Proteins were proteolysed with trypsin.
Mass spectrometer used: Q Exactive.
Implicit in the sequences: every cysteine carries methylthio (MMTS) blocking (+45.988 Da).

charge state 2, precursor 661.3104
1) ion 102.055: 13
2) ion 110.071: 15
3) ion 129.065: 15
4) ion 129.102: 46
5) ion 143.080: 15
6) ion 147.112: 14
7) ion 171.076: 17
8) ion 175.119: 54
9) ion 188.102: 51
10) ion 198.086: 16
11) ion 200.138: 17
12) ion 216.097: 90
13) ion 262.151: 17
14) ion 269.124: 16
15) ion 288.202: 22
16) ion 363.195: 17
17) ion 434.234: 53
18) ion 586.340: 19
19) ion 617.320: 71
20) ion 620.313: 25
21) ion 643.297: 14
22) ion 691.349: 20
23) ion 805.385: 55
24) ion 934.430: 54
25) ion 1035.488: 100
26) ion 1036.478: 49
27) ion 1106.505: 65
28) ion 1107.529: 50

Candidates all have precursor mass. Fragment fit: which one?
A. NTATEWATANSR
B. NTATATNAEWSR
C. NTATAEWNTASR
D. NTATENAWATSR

D, sequence NTATENAWATSR. Compare the matched b and y ions: 7 for A, 6 for B, 7 for C and 11 for D.

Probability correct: 99%
What each peak is: immonium E (102.055) | y1 (175.119) | a2 (188.102) | b2-H2O (198.086) | b2 (216.097) | y2 (262.151) | b3-H2O (269.124) | y3 (363.195) | y4 (434.234) | y5 (620.313) | y6 (691.349) | y7 (805.385) | y8 (934.430) | y9 (1035.488) | y10 (1106.505)